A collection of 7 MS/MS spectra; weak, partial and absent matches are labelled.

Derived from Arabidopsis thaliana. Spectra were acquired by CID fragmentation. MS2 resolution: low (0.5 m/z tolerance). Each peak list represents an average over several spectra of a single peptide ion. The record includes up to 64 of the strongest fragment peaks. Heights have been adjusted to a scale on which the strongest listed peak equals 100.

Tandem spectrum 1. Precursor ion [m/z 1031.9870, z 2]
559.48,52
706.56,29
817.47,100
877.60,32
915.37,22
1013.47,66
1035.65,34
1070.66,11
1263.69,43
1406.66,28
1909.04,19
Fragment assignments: 559.48 is y(5); 706.56 is y(6) +F; 877.60 is y(8) +GN; 1035.65 is y(10) +AS; 1263.69 is y(12) +DL; 915.37 is b(7); 817.47 is b(7)-H3PO4; 1406.66 is b(13)-H3PO4
Best hit: (+28.03)-S(+79.97)YTNLLDLASGNFPVMGR
Assignment confidence: 0.55
Alternative assignments: (+28.03)-SYT(+79.97)NLLDLASGNFPVMGR, 0.35
These differ only in where the modification sits.

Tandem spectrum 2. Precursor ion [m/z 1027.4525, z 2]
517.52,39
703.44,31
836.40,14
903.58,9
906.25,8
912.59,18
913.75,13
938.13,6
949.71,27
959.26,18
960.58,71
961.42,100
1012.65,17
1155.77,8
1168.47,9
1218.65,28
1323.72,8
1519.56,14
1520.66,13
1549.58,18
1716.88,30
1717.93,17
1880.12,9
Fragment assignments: 517.52 is y(5); 703.44 is y(7) +SV; 1218.65 is y(12); 836.40 is b(7); 1880.12 is b(18); 1519.56 is b(14)-H2O; 1323.72 is a(12); 1520.66 is b(14)-H2O 13C
Best hit: (+28.03)-IS(+79.97)SAS(+79.97)SDGTEVESVGTAIK(+28.03)
Assignment confidence: 0.10
Alternative assignments: (+28.03)-IS(+79.97)S(+79.97)ASSDGTEVESVGTAIK(+28.03), 0.10; (+28.03)-ISS(+79.97)AS(+79.97)SDGTEVESVGTAIK(+28.03), 0.10; (+28.03)-IS(+79.97)SASS(+79.97)DGTEVESVGTAIK(+28.03), 0.10; something unlisted, 0.60
These differ only in where the modification sits.

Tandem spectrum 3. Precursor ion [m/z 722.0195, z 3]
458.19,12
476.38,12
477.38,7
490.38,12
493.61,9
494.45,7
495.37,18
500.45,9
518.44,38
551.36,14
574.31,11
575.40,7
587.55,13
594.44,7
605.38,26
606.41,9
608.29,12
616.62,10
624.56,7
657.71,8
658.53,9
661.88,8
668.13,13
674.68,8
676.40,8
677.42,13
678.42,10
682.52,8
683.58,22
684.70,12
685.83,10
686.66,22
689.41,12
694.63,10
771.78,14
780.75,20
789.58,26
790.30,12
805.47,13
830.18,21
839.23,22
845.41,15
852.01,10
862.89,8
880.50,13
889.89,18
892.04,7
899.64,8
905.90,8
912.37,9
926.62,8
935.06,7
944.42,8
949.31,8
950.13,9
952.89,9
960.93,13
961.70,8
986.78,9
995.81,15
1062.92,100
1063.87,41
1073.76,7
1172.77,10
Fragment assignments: 476.38 is y(4); 605.38 is y(5) +E; 805.47 is y(7) +SI; 683.58 is y(12)^2; 789.58 is y(14)^2 +LV; 839.23 is y(15)^2 +V; 889.89 is y(16)^2 +T; 616.62 is b(12)^2; 995.81 is b(19)^2; 780.75 is b(15)^2 or y(14)-H2O^2; 880.50 is b(17)^2 or y(16)-H2O^2; 606.41 is y(5) 13C
Best hit: EADATVLVM(+15.99)GLDQSIEAETR
Assignment confidence: 0.90
Modified residues: oxidation on M9 | Calculated mass: 2163.0365 Da

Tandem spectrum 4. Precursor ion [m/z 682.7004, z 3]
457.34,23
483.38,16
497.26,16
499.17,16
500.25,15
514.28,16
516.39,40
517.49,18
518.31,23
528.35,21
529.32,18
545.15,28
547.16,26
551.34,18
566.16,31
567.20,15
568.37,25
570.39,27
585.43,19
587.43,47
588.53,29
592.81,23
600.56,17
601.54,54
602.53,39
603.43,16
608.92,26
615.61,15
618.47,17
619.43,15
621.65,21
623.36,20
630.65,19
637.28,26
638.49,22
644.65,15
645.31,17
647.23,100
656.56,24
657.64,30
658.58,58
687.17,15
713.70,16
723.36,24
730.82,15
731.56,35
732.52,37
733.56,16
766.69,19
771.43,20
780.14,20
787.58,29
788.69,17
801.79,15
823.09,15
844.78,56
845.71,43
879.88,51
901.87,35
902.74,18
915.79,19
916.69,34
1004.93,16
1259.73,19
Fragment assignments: 516.39 is y(4); 587.43 is y(5) +A; 787.58 is y(7) +LS; 916.69 is y(8) +Q(+0.98); 658.58 is y(12)^2; 723.36 is y(13)^2 +E; 731.56 is b(6); 915.79 is b(8) +IA; 566.16 is b(10)^2 +SQ; 1259.73 is b(11) +Q(+0.98); 630.65 is b(11)^2; 687.17 is b(12)^2 +L; 730.82 is b(13)^2 +S; 823.09 is b(15)^2 +AN; 879.88 is b(16)^2 +L; 621.65 is b(11)-H2O^2; 517.49 is y(4) 13C; 788.69 is y(7) 13C
Best hit: LLDFLEIASQQ(+0.98)LSANLNR
Assignment confidence: 0.70
Alternative assignments: LLDFLEIASQ(+0.98)QLSANLNR, 0.20
These differ only in where the modification sits.

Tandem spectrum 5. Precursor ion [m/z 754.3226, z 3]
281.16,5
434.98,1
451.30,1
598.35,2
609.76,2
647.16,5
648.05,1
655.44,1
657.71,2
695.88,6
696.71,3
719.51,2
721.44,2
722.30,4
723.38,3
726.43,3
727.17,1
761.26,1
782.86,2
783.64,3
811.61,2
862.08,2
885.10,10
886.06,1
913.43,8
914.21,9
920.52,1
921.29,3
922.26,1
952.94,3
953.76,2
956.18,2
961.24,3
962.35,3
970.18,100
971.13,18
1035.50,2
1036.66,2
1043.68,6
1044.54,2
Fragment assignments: 281.16 is y(2) +FD; 598.35 is y(5) +FGL; 783.64 is b(14)-H3PO4^2; 885.10 is b(16)-H3PO4^2
Best hit: (+42.01)-K(+28.03)K(+42.01)DEPAEES(+79.97)DGDLGFGLFD
Assignment confidence: 0.90
Modified residues: acetylation on the N-terminus, dimethylation on K1, acetylation on K2 and phosphorylation on S9 | Calculated mass: 2259.9461 Da

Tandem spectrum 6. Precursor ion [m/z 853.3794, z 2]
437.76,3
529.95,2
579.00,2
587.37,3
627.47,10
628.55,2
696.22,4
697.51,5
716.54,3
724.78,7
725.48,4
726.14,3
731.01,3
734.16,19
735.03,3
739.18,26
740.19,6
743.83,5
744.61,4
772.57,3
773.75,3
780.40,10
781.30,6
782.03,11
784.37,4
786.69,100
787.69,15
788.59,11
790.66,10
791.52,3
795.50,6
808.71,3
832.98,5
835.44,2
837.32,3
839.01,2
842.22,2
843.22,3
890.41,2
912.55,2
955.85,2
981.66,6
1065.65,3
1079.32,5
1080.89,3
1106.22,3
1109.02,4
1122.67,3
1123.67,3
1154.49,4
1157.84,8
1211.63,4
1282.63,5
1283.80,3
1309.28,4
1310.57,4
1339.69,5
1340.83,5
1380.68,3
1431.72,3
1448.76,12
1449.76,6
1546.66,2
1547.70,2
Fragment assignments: 697.51 is y(6); 912.55 is y(8) +SQ; 627.47 is b(5); 1123.67 is b(9); 1380.68 is b(11) +WA; 981.66 is y(9)-H3PO4; 1431.72 is y(12)-H2O; 1448.76 is y(13)-H3PO4; 1211.63 is b(10)-H3PO4; 1282.63 is b(11)-H3PO4; 1339.69 is b(12)-H3PO4; 739.18 is b(13)-H3PO4^2; 628.55 is b(5) 13C; 1283.80 is b(11)-H3PO4 13C; 1340.83 is b(12)-H3PO4 13C
Best hit: (+28.03)-MPRVDS(+79.97)SQNWAGHI
Assignment confidence: 0.90
Alternative assignments: (+28.03)-MPRVDSS(+79.97)QNWAGHI, 0.10
These differ only in where the modification sits.
Modified residues: dimethylation on the N-terminus and phosphorylation on S6 | Calculated mass: 1704.7443 Da

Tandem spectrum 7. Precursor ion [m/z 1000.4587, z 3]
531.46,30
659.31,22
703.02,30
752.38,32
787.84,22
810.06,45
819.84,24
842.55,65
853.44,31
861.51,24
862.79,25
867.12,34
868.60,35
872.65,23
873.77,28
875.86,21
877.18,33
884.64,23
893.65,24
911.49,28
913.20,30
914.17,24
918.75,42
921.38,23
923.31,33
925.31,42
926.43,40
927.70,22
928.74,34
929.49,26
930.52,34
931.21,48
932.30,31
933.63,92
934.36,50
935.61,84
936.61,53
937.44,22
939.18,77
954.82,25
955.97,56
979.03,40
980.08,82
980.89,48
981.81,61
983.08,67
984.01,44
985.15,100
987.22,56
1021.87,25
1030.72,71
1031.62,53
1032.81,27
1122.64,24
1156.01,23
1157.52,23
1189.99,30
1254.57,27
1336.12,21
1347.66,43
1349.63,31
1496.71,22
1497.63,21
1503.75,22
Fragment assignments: 531.46 is y(4); 842.55 is y(7) +PVD; 1122.64 is y(9) +IS(+79.97); 1496.71 is y(13); 862.79 is y(16)^2 +AGV; 913.20 is y(17)^2 +T; 985.15 is y(19)^2 +GS; 659.31 is b(5); 861.51 is b(7) +SN(+0.98); 1347.66 is b(13); 703.02 is b(14)^2 +G; 1503.75 is b(15) +V; 752.38 is b(15)^2; 810.06 is b(16)^2 +D; 853.44 is b(17)^2 +S; 911.49 is y(8)-H3PO4; 1157.52 is b(11)-H2O; 1030.72 is b(21)-H3PO4^2; 1497.63 is y(13) 13C
Best hit: (+28.03)-K(+28.03)EETDSN(+0.98)GIGSTAGVDSGDIS(+79.97)PVDDIQK(+28.03)
Assignment confidence: 0.50
Alternative assignments: (+28.03)-K(+28.03)EETDSN(+0.98)GIGSTAGVDS(+79.97)GDISPVDDIQK(+28.03), 0.50
These differ only in where the modification sits.